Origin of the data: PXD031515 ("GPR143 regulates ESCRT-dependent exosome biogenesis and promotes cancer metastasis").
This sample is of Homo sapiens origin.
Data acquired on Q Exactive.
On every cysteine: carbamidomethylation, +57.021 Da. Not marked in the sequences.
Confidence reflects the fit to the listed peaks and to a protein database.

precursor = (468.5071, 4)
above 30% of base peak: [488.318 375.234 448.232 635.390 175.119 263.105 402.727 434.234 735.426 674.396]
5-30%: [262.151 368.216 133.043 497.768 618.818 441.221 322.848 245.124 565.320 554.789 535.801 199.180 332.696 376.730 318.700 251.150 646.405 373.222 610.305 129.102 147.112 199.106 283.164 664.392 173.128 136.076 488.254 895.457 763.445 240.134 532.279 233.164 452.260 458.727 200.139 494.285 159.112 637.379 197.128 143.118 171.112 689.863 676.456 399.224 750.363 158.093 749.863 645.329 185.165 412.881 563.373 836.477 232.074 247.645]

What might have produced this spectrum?
IRSHAVACVNQFIISR
Estimated confidence: 0.99
Runners-up: none close

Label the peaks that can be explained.
133.043 [immonium C(cam)] | 143.118 [internal-AV-CO] | 158.093 [y1-NH3] | 171.112 [internal-AV] | 175.119 [y1] | 232.074 [internal-AC] | 245.124 [y2-NH3] | 247.645 [b4++] | 262.151 [y2] | 283.164 [b5++] | 332.696 [b6++] | 368.216 [b7++] | 373.222 [y6-H2O++] | 375.234 [y3] | 412.881 [b11+++] | 448.232 [b8++] | 488.318 [y4] | 494.285 [b4] | 497.768 [b9++] | 554.789 [b10++] | 565.320 [b5] | 610.305 [b11-NH3++] | 618.818 [b11++] | 635.390 [y5] | 664.392 [b6] | 735.426 [b7] | 763.445 [y6] | 895.457 [b8]

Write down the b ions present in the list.
b4, b5, b6, b7, b8, b9, b10 and b11.